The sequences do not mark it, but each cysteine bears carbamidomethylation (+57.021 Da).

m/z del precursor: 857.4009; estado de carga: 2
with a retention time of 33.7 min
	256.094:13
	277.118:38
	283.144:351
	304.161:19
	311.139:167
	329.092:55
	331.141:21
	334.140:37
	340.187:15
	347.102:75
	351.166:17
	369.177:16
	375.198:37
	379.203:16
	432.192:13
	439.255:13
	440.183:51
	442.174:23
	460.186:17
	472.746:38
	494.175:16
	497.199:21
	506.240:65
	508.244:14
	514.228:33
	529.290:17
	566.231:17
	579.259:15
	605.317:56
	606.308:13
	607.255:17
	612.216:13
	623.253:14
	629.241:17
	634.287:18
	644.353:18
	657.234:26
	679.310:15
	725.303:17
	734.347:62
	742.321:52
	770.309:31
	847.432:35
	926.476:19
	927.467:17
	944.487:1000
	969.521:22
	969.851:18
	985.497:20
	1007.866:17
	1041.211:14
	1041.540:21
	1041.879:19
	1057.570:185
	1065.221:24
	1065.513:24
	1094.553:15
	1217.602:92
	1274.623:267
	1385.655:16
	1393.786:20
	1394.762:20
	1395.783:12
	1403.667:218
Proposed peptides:
#1 YFEGCLPIEVMAER, 0.99
Modifications: only the fixed ones; Elemental formula: C76H116N18O23S2; Precursor error: -1.7 ppm; Intensity explained: 83%; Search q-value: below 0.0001; Protein: Methylenetetrahydrofolate--tRNA-(uracil-5-)-methyltransferase TrmFO (trmFO, Q9S449); Protein positions: 225-238; Organism: Myxococcus xanthus; Precursor neutral mass: 1712.787 Da
Ions assigned: 277.118 (FE internal) | 283.144 (a2) | 304.161 (y2) | 311.139 (b2) | 329.092 (EGC-H2O internal) | 331.141 (GCL internal) | 334.140 (FEG internal) | 340.187 (PIE internal) | 347.102 (EGC internal) | 375.198 (y3) | 439.255 (PIEV internal) | 440.183 (b3) | 460.186 (EGCL internal) | 472.746 (y8++) | 497.199 (b4) | 506.240 (y4) | 529.290 (y9++) | 629.241 (a5) | 657.234 (b5) | 734.347 (y6) | 742.321 (a6) | 770.309 (b6) | 847.432 (y7) | 926.476 (y8-H2O) | 927.467 (y8-NH3) | 944.487 (y8) | 1057.570 (y9) | 1217.602 (y10) | 1274.623 (y11) | 1385.655 (y12-H2O) | 1403.667 (y12)

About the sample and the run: Sampled organism(s): Myxococcus xanthus DK 1622. Experimental condition: strain: DK1622 background; material: cells. The proteins were cleaved with trypsin. Measured on Orbitrap Exploris 480 (HCD).